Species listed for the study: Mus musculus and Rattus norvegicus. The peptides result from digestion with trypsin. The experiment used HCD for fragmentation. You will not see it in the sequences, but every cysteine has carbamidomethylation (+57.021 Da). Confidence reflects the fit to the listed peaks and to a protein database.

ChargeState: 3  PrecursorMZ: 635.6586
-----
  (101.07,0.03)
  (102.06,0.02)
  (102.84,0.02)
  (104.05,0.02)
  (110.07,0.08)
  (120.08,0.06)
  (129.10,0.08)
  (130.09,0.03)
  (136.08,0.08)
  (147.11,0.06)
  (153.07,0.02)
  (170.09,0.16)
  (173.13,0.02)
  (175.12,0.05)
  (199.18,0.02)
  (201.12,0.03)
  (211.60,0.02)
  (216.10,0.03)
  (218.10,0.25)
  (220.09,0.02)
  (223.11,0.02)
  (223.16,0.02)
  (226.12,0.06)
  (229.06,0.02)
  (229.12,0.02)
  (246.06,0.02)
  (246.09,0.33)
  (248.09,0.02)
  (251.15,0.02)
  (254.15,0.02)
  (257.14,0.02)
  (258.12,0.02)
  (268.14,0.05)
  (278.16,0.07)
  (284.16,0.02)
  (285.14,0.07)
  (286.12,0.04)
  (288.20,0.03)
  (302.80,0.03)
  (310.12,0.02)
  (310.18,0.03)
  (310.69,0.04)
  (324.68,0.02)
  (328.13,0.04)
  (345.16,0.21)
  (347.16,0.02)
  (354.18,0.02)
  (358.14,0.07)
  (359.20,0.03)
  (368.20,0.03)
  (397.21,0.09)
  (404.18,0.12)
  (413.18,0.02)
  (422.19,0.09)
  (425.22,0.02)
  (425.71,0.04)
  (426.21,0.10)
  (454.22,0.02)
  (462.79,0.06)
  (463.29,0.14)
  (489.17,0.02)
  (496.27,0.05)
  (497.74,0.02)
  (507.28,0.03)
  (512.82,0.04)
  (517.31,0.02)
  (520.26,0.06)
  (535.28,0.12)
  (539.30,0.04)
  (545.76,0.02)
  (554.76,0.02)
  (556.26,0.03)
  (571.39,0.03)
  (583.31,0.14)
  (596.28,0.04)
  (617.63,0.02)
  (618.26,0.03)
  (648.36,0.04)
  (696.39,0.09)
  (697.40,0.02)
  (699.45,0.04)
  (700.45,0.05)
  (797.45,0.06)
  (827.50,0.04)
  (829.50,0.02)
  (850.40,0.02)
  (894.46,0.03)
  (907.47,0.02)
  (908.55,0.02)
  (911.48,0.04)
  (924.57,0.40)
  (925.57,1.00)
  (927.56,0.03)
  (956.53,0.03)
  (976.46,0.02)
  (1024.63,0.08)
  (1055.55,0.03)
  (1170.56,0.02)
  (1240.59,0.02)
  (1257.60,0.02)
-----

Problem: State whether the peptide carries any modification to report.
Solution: No.

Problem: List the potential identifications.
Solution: HFHLLSDGSNTLSVSYK [secure]

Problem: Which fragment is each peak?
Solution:
110.07: imm(H)
120.08: imm(F)
129.10: y1-H2O
130.09: y1-NH3
136.08: imm(Y)
147.11: y1
211.60: b3++
257.14: a2
268.14: b4++
285.14: b2
310.18: y2
324.68: b5++
359.20: b6-H2O++
368.20: b6++
397.21: y3
404.18: b3-H2O
422.19: b3
425.71: b7++
454.22: b8++
496.27: y4
497.74: b9++
507.28: a4
535.28: b4
545.76: b10-H2O++
554.76: b10++
583.31: y5
596.28: b11-H2O++
648.36: b5
696.39: y6
797.45: y7
894.46: y8-NH3
911.48: y8
976.46: b9-H2O
1055.55: y10
1170.56: y11
1240.59: y12-NH3
1257.60: y12

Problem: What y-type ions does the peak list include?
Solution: y1, y2, y3, y4, y5, y6, y7, y8, y10, y11 and y12.